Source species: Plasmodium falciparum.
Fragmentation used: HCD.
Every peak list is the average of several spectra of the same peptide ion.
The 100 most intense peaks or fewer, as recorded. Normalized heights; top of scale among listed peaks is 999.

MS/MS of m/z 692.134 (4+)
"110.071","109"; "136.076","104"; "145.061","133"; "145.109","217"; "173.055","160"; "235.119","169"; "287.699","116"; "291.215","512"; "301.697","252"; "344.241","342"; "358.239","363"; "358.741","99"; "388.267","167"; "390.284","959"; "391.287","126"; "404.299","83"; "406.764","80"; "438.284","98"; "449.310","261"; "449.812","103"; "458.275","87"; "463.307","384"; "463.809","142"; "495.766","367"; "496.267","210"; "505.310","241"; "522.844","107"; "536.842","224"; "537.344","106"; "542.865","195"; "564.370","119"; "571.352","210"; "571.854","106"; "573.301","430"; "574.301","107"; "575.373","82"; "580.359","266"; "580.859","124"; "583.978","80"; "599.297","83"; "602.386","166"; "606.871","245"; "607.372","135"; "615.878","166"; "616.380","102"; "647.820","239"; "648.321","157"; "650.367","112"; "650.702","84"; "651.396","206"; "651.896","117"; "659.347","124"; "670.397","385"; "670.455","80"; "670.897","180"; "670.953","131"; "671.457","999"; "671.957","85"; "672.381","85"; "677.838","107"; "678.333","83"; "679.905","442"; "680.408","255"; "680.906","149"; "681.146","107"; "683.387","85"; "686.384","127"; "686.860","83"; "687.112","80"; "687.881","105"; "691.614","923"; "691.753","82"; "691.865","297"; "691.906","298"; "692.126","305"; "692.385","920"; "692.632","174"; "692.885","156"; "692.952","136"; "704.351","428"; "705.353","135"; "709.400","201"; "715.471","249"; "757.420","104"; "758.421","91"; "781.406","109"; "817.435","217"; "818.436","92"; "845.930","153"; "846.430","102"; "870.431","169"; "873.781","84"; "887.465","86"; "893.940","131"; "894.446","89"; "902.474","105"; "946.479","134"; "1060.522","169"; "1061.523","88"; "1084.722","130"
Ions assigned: 704.351 y6, 817.435 y7, 946.479 y8, 1060.522 y9, 599.297 y10²⁺, 647.820 y11²⁺, 602.386 b3, 301.697 b3²⁺, 715.471 b4, 358.239 b4²⁺, 406.764 b5²⁺, 463.307 b6²⁺, 536.842 b7²⁺, 580.359 b8²⁺, 615.878 b9²⁺, 651.396 b10²⁺, 679.905 b11²⁺, 650.367 b16³⁺, 571.352 b8-H2O²⁺, 606.871 b9-H2O²⁺, 687.881 precursor-NH3⁴⁺, 692.126 precursor⁴⁺, 110.071 H immonium, 145.109 tag ion, 358.741 b4²⁺ 13C, 463.809 b6²⁺ 13C, 537.344 b7²⁺ 13C, 571.854 b8-H2O²⁺ 13C, 580.859 b8²⁺ 13C, 607.372 b9-H2O²⁺ 13C, 616.380 b9²⁺ 13C, 648.321 y11²⁺ 13C, 650.702 b16³⁺ 13C, 651.896 b10²⁺ 13C, 680.408 b11²⁺ 13C, 680.906 b11²⁺ 13C2, 692.385 precursor⁴⁺ 13C, 692.632 precursor⁴⁺ 13C2, 692.885 precursor⁴⁺ 13C3, 705.353 y6 13C, 818.436 y7 13C, 1061.523 y9 13C
Putative peptide: (+144.10)-GQK(+144.10)IPLFSAAGLPHNEIGAQIC(+57.02)R
Assignment confidence: 99%
Alternative assignments: nothing close
Modifications: an iTRAQ 4-plex tag on the N-terminus, an iTRAQ 4-plex tag on K3 and carbamidomethylation on C22 | Elemental formula: C117[13C]6H201N35[15N]2O33S | Theoretical neutral mass: 2764.5050 Da | Residues the ladder does not order: G1-K3, G18-R23